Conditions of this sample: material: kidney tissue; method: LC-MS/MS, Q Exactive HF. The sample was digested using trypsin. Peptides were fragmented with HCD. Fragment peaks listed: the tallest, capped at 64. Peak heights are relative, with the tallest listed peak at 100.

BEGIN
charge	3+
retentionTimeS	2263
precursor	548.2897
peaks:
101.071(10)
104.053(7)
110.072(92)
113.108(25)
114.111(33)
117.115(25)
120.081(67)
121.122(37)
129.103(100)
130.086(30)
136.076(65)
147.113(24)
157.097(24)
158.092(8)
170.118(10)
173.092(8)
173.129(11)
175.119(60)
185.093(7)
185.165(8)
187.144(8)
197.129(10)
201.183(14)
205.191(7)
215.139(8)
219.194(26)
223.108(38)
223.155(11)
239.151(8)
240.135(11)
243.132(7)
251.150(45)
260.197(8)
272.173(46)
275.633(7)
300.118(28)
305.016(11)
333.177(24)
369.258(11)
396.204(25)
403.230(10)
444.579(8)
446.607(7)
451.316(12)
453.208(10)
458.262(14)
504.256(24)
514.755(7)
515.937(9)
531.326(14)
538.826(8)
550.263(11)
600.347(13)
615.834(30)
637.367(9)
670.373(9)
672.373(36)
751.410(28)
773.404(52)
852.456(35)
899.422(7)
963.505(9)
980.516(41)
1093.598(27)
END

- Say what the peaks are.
  175.12	y1
403.23	y3
531.33	y4
751.41	y6
852.46	y7
980.52	y8
1093.60	y9
615.83	y10++
672.37	y11++
773.40	y13++
515.94	y13+++
185.09	b2
300.12	b3
550.26	b5
275.63	b5++
396.20	b7++
158.09	y1-NH3
157.10	a2
223.16	int. LH-CO
251.15	int. LH
453.21	int. SDLH
101.07	imm(Q)
110.07	imm(H)
136.08	imm(Y)

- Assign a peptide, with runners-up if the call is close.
  * PSDLHLQTGYKVER (99%)